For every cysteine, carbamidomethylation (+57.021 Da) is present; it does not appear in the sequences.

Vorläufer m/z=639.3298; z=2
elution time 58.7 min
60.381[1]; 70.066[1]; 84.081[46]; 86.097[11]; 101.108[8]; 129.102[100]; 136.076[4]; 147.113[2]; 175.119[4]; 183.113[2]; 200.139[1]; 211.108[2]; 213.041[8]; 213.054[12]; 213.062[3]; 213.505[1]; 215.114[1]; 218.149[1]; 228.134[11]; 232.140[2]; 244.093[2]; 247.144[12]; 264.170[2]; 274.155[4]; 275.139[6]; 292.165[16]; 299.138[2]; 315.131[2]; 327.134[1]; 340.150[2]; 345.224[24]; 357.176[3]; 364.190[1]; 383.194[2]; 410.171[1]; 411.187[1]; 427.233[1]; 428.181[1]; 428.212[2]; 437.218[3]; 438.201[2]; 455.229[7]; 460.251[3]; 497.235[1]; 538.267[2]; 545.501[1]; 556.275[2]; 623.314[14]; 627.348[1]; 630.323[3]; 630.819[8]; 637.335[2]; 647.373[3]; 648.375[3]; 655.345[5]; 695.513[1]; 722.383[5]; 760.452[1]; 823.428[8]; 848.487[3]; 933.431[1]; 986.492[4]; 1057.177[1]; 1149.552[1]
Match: KYYTVYDLGR
Confidence in the match: 99%
Modifications: none; Molecular formula: C60H88N14O17; Precursor mass error: -0.1 ppm; Matched intensity: 52%; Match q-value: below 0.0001; Protein: Saccharopepsin (CNAG_00581, J9VH59); Protein positions: 420-429; Taxon: Cryptococcus neoformans; Observed mass: 1276.645 Da
Ion assignments:
- 84.081: immonium K-NH3
- 86.097: immonium L/I
- 101.108: a1
- 136.076: immonium Y
- 175.119: y1
- 215.114: y2-NH3
- 232.140: y2
- 264.170: a2
- 274.155: b2-H2O
- 275.139: b2-NH3
- 292.165: b2
- 345.224: y3
- 410.171: internal YYT-H2O
- 427.233: a3
- 428.181: internal YYT
- 437.218: b3-H2O
- 438.201: b3-NH3
- 455.229: b3
- 460.251: y4
- 538.267: b4-H2O
- 556.275: b4
- 623.314: y5
- 627.348: a5
- 630.323: precursor-H2O(2+)
- 630.819: precursor-NH3(2+)
- 637.335: b5-H2O
- 655.345: b5
- 722.383: y6
- 823.428: y7
- 933.431: b7
- 986.492: y8
- 1149.552: y9
Apparently also in the isolation window: LNEASLSAVTAAK (2+, m/z 637.85): y1 147.113, y2 218.149, b2 228.134, b3 357.176, b4 428.212, y7 647.373, y8 760.452

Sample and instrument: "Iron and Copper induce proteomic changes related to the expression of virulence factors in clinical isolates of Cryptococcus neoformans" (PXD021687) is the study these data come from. Taxon: Cryptococcus neoformans VNI. Sample conditions: strain: clinical isolate 2807 (VNI); material: cytoplasmic protein extract of yeast cells; medium: minimal medium. Cleavage enzyme: trypsin. Spectrometer: Q Exactive HF.